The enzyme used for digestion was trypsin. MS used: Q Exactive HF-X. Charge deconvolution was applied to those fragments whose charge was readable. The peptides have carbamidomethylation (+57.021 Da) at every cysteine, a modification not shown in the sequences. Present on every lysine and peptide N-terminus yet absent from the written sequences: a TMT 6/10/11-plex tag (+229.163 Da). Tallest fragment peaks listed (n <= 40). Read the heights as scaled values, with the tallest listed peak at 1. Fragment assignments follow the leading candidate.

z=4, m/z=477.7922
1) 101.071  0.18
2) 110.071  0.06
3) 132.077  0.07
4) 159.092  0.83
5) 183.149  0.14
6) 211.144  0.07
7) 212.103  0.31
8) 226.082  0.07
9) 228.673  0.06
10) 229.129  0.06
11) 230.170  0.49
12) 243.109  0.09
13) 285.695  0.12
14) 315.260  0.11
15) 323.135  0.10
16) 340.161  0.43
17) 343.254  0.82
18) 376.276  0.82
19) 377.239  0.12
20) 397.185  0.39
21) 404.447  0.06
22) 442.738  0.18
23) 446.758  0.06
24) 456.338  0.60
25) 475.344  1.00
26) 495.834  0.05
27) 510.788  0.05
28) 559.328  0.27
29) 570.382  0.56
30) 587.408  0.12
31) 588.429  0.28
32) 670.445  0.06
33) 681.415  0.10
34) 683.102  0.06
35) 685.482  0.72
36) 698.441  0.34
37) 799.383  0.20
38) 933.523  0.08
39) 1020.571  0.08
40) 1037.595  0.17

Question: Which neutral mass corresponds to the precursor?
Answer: Subtract 1.00728 from the m/z and multiply the result by 4: 1907.140 Da.

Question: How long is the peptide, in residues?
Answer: Its length is 12 residues.

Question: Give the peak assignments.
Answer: 376.276 is y1, 475.344 is y2, 588.429 is y3, 685.482 is y4, 343.254 is b1, 456.338 is b2, 570.382 is b3, 698.441 is b4, 1037.595 is b7, 681.415 is b4-NH3, 1020.571 is b7-NH3, 315.260 is a1, 670.445 is a4, 183.149 is int PL-CO, 211.144 is int PL, 212.103 is int PN, 243.109 is int NQ, 340.161 is int NQP, 101.071 is imm Q, 159.092 is imm W, 230.170 is cleaved tag

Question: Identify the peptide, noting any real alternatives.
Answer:
1. LLNQPNQWPLVK [0.99]

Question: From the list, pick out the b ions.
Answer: b1, b2, b3, b4 and b7.